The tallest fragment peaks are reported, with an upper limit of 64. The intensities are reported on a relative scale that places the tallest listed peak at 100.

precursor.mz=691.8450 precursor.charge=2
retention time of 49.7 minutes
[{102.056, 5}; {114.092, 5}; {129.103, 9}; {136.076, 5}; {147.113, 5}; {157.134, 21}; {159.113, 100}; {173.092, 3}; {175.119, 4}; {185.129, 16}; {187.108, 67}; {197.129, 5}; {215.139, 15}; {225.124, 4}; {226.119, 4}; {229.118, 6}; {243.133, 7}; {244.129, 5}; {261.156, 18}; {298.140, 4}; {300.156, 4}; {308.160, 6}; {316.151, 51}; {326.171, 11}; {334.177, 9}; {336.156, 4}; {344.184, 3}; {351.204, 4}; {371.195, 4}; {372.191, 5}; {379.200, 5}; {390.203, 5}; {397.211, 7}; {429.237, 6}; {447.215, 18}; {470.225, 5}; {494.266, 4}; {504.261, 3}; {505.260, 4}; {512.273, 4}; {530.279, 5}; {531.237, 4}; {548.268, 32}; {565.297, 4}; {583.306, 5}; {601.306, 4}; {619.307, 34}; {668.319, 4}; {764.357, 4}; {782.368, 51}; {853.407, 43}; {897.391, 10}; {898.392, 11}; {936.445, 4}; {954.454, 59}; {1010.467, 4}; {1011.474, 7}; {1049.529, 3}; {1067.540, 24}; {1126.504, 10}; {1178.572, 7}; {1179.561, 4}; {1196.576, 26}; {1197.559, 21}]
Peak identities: 147.11 = y1; 261.16 = y2; 390.20 = y3; 548.27 = y5; 619.31 = y6; 782.37 = y7; 853.41 = y8; 954.45 = y9; 1067.54 = y10; 1196.58 = y11; 187.11 = b2; 316.15 = b3; 429.24 = b4; 530.28 = b5; 129.10 = y1-H2O; 244.13 = y2-NH3; 372.19 = y3-H2O; 531.24 = y5-NH3; 764.36 = y7-H2O; 936.45 = y9-H2O; 1049.53 = y10-H2O; 1178.57 = y11-H2O; 1179.56 = y11-NH3; 298.14 = b3-H2O; 512.27 = b5-H2O; 583.31 = b6-H2O; 159.11 = a2; 173.09 = internal TA; 197.13 = internal LT-H2O; 215.14 = internal LT; 225.12 = internal EL-H2O; 229.12 = internal VE; 243.13 = internal EL; 326.17 = internal ELT-H2O; 336.16 = internal TAY; 344.18 = internal ELT; 102.06 = imm. E; 136.08 = imm. Y
Sequence: SVELTAYATGENK
Chance of being right: 99%
Modified residues: none; Cleavages seen: 10 of 12; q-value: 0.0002; Protein match: Uncharacterized protein (PBR_1423, D8DVY6); Location: 74-86; Precursor neutral mass: 1381.675 Da; Order not shown by the fragments: S1-V2, T9-G10

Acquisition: Biological source: Segatella baroniae B14. Sample details: strain: B14; material: cells; medium: M2-B. The enzyme used for digestion was trypsin. MS/MS on Q Exactive HF, fragmentation by HCD.